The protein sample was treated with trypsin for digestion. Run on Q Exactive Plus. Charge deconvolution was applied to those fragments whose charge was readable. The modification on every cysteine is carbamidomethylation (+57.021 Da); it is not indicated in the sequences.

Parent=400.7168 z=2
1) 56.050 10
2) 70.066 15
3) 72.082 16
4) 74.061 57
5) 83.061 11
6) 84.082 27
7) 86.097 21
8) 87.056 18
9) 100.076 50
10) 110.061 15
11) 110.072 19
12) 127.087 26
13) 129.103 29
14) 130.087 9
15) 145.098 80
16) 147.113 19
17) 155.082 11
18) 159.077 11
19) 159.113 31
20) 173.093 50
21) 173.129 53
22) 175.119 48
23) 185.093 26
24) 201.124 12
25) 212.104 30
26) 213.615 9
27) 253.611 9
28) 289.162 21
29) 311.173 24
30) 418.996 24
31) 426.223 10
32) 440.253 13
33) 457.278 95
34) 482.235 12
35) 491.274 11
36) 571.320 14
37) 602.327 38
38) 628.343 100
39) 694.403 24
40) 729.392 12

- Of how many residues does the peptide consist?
  It contains 8 residues.

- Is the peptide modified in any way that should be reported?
  No, none to report.

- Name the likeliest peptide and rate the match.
  - ATGNPNVK (prob. 99%)

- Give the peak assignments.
  - 70.066: imm(P)
- 72.082: imm(V)
- 74.061: imm(T)
- 84.082: imm(K-NH3)
- 87.056: imm(N)
- 129.103: y1-H2O
- 130.087: y1-NH3
- 145.098: a2
- 147.113: y1
- 155.082: b2-H2O
- 159.077: TG internal
- 173.093: b2
- 212.104: b3-H2O
- 311.173: PNV internal
- 440.253: y4-NH3
- 457.278: y4
- 571.320: y5
- 628.343: y6
- 729.392: y7